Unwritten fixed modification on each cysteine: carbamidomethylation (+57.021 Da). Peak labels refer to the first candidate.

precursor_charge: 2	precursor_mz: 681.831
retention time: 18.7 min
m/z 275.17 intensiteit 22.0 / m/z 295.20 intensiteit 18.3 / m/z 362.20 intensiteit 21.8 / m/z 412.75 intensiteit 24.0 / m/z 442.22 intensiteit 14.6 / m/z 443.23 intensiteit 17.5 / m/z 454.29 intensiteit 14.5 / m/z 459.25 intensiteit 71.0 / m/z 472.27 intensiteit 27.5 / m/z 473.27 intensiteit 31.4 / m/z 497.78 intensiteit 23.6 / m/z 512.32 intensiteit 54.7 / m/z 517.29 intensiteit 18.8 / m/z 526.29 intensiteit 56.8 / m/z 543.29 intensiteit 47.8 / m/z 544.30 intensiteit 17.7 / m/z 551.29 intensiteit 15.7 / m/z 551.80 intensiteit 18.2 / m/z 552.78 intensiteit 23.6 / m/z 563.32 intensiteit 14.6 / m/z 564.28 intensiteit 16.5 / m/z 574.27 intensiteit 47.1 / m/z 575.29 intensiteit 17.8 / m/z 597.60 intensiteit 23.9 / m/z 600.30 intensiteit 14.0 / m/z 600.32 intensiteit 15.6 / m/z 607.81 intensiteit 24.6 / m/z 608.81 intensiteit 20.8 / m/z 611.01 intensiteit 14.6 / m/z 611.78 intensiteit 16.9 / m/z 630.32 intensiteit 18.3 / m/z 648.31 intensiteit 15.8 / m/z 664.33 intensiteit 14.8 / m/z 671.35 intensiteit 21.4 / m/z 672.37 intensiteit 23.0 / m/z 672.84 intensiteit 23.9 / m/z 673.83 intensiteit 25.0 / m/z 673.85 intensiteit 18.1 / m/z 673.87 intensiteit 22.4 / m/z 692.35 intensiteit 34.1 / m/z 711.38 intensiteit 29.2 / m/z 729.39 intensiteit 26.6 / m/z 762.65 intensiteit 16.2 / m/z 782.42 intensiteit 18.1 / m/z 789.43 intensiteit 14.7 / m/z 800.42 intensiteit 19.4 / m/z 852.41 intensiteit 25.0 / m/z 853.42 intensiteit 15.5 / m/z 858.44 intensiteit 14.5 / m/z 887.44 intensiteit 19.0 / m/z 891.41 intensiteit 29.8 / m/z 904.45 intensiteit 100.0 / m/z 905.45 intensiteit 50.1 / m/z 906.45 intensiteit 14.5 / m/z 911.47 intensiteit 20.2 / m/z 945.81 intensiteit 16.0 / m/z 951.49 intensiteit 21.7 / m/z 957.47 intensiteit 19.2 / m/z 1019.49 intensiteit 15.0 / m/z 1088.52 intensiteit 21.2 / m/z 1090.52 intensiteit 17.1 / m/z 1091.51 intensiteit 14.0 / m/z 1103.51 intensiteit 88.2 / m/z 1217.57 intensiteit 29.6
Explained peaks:
275.17	y2
362.20	y3
459.25	y4
574.27	y5
442.22	b4
543.29	b5
789.43	b7
904.45	b8
1088.52	b10
526.29	b5-NH3
887.44	b8-NH3
672.84	prec-H2O 2+
544.30	b5 13C
575.29	y5 13C
905.45	b8 13C
Proposed peptides:
* VKLTTDMDPSQQ (confidence 0.99)
Mods: none | Formula: C56H95N15O22S | Share of listed intensity explained: 33% | Backbone bonds with an ion: 6 of 11 | Order not shown by the fragments: V1-T4, D6-M7

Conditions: The sample under study is from Homo sapiens. Retina homogenised, reduced/alkylated, in-solution digestion with trypsin, chymotrypsin or LysC+AspN; Evosep One C18 (30 samples/day), timsTOF Pro 2, positive mode dda-PASEF. Sample conditions: material: neural retina; clinical group: healthy (no visual impairment). Digestion was done with chymotrypsin. The spectra were recorded on timsTOF Pro 2. MS2 resolution: low (0.5 m/z tolerance).